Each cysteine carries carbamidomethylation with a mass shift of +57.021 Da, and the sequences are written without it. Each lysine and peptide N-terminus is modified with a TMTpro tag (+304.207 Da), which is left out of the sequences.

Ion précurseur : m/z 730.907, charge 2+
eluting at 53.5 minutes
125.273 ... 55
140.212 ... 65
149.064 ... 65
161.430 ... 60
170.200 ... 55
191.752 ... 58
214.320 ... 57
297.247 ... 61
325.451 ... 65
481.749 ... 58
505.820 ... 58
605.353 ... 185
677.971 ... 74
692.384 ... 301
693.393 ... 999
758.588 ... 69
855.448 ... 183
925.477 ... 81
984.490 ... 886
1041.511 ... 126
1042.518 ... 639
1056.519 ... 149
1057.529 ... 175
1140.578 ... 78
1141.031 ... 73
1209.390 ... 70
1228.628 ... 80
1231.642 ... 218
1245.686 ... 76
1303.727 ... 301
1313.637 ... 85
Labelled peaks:
- y9, 1057.529
- z5, 605.353
- z6 +S, 692.384
- z7 +Y, 855.448
- z8 +E, 984.490
- z9 +G, 1041.511
- c9, 1303.727
- z6+H, 693.393
- z9+H, 1042.518
- c8-H, 1245.686
Possible identities:
#1 VGEYSLYIGR, near certain
Calculated monoisotopic mass: 1459.7996 Da; Protein match: Serum amyloid P-component (APCS, P02743); Observed mass: 1459.799 Da; Stretches of unproven order: L6-G9

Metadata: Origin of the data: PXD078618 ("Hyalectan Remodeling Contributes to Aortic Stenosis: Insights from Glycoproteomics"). The sample derives from Homo sapiens. Sample details: material: aortic valve leaflet; extract: guanidine HCl extract, glycopeptide enriched (HILIC-Z); multiplexed groups: control valve, noncalcified and calcified regions of diseased valve, pooled reference. Peptides were generated by digestion with trypsin. Which instrument and fragmentation? Orbitrap Ascend and EThcD.